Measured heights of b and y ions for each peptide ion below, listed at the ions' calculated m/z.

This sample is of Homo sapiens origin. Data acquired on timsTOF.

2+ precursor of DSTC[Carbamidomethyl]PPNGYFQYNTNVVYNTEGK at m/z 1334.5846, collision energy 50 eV
  [1139.446,1.000] <b10>
  [1238.601,0.802] <y11>
  [711.331,0.510] <y6>
  [1124.558,0.396] <y10>
  [810.399,0.365] <y7>
  [829.315,0.323] <b8>

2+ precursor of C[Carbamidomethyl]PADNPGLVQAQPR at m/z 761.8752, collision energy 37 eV
  [599.326,1.000] <y5>
  [400.230,0.699] <y3>
  [329.128,0.642] <b3>
  [258.091,0.619] <b2>
  [965.553,0.580] <y9>
  [444.155,0.500] <b4>
  [558.198,0.500] <b5>
  [471.267,0.489] <y4>
  [811.478,0.489] <y7>
  [272.172,0.477] <y2>
  [1194.623,0.460] <y11>
  [655.250,0.409] <b6>
  [1265.660,0.409] <y12>
  [924.424,0.392] <b9>
  [712.272,0.369] <b7>
  [868.500,0.330] <y8>
  [825.356,0.250] <b8>
  [1079.596,0.216] <y10>
  [698.394,0.193] <y6>
  [1123.520,0.188] <b11>
  [1362.712,0.176] <y13>

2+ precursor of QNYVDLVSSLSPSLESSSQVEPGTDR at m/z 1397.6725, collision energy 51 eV
  [832.420,1.000] <b7>
  [919.452,0.989] <b8>
  [545.268,0.859] <y5>
  [1162.533,0.815] <y11>
  [773.379,0.696] <y7>
  [674.310,0.598] <y6>
  [1390.685,0.598] <b13>
  [1119.568,0.467] <b10>

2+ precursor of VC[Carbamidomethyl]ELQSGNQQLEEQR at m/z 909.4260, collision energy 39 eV
  [930.464,1.000] <y7>
  [502.233,0.616] <b4>
  [888.388,0.592] <b8>
  [1101.528,0.480] <y9>
  [630.292,0.368] <b5>
  [1643.733,0.296] <b14>
  [1044.507,0.280] <y8>
  [561.263,0.272] <y4>
  [1188.560,0.216] <y10>
  [717.324,0.200] <b6>

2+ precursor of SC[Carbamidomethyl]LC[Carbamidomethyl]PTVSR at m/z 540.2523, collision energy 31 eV
  [559.320,1.000] <y5>
  [832.435,0.695] <y7>
  [719.350,0.685] <y6>
  [462.267,0.660] <y4>
  [262.151,0.650] <y2>
  [521.185,0.350] <b4>
  [248.070,0.228] <b2>
  [361.154,0.157] <b3>

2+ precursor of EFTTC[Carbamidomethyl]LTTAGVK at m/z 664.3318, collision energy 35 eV
  [475.287,1.000] <y5>
  [689.419,0.849] <y7>
  [576.335,0.809] <y6>
  [849.450,0.550] <y8>
  [479.214,0.442] <b4>
  [752.328,0.426] <b6>
  [303.203,0.375] <y3>
  [1051.545,0.359] <y10>
  [378.166,0.347] <b3>
  [277.118,0.343] <b2>
  [246.181,0.307] <y2>
  [950.498,0.303] <y9>
  [374.240,0.279] <y4>
  [639.244,0.243] <b5>
  [1198.614,0.207] <y11>

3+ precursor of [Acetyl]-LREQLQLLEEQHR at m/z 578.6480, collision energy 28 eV
  [405.727,1.000] <b6 2+>
  [698.322,0.687] <y5>
  [811.406,0.537] <y6>
  [923.531,0.435] <b7>
  [810.447,0.419] <b6>
  [583.332,0.350] <b9 2+>
  [312.178,0.342] <y2>
  [285.143,0.329] <y4 2+>
  [682.388,0.329] <b5>
  [924.490,0.313] <y7>
  [440.236,0.297] <y3>
  [1052.548,0.256] <y8>
  [569.279,0.228] <y4>
  [569.304,0.159] <b4>

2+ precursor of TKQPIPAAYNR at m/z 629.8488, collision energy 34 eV
  [691.352,1.000] <y6>
  [230.150,0.983] <b2>
  [901.489,0.547] <y8>
  [594.299,0.381] <y5>
  [804.436,0.370] <y7>
  [358.208,0.326] <b3>
  [452.225,0.199] <y3>
  [1029.548,0.166] <y9>
  [568.345,0.149] <b5>